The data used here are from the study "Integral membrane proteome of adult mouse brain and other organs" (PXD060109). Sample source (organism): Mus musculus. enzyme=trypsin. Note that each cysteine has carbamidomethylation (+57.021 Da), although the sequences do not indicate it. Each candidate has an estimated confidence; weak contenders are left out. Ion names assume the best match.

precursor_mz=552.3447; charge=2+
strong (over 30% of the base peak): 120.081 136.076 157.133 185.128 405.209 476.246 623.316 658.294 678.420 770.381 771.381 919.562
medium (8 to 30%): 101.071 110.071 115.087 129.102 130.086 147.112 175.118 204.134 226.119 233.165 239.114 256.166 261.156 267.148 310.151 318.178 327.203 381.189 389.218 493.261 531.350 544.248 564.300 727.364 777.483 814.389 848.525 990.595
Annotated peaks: 120.081: F immonium; 185.128: b2+; 157.133: a2+; 678.420: y6+; 919.562: y9+; 777.483: y7+; 389.218: internal AAVF; 129.102: y1-H2O+; 147.112: y1+; 256.166: b3+; 848.525: y8+; 990.595: y10+; 531.350: y5+; 130.086: y1-NH3+; 327.203: b4+
Sequence: LAAAVFSLAIK
Estimated confidence: very high
Explained intensity: 44%
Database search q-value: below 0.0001
From protein: Outer mitochondrial transmembrane helix translocase (Atad1, Q9D5T0)
Organism: Mus musculus
Neutral mass: 1102.675 Da